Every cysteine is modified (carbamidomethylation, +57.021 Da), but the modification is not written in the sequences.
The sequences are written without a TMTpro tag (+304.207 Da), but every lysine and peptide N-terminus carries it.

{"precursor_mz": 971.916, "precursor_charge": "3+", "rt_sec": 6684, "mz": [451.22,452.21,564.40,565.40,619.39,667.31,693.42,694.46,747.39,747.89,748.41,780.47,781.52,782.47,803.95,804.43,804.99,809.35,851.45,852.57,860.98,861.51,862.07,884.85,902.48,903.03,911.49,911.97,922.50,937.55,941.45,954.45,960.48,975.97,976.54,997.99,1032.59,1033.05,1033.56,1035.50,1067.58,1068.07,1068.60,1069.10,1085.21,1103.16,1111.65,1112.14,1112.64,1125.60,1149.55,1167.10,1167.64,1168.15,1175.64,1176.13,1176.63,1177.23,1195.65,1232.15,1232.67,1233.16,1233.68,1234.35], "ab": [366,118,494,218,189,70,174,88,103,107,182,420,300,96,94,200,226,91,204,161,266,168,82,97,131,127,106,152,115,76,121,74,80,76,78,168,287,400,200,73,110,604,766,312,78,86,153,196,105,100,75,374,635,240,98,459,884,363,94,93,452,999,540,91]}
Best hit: DKDGITAALLLTELASELK
Conf.: 99%
Next best: -
Modified residues: only the fixed ones
Molecular formula: C112[13C]21H228N24[15N]6O40
Monoisotopic mass: 2912.7256 Da
Intensity explained: 32%
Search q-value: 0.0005
Protein match: Phosphomannomutase (KY5_5049c, A0A291QEX6)
Protein positions: 395-413
Species: Streptomyces formicae
Precursor neutral mass: 2912.726 Da
Stretches of unproven order: D1-L9
Peak annotations:
* 451.22 = y1
* 452.21 = y1 isotope
* 564.40 = y2
* 565.40 = y2 isotope
* 693.42 = y3
* 694.46 = y3 isotope
* 747.89 = b9(2+)
* 780.47 = y4
* 804.43 = b10(2+)
* 851.45 = y5
* 860.98 = b11(2+)
* 911.49 = b12(2+)
* 975.97 = b13(2+)
* 1032.59 = b14(2+)
* 1068.07 = b15(2+)
* 1176.13 = b17(2+)
* 1232.67 = b18(2+)

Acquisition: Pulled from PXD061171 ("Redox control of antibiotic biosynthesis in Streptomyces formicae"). Source species: Streptomyces formicae. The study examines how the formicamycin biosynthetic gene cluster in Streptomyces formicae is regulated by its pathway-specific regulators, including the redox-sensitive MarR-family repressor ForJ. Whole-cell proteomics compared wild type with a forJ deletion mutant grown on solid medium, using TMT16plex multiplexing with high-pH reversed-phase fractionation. The sample: material: whole-cell biomass; medium: SFM agar; time: 5 days growth. Protein digestion was performed with trypsin. Instrument used: Orbitrap Eclipse. Fragmentation used: CID. The fragment scans are low resolution (about ±0.5 m/z).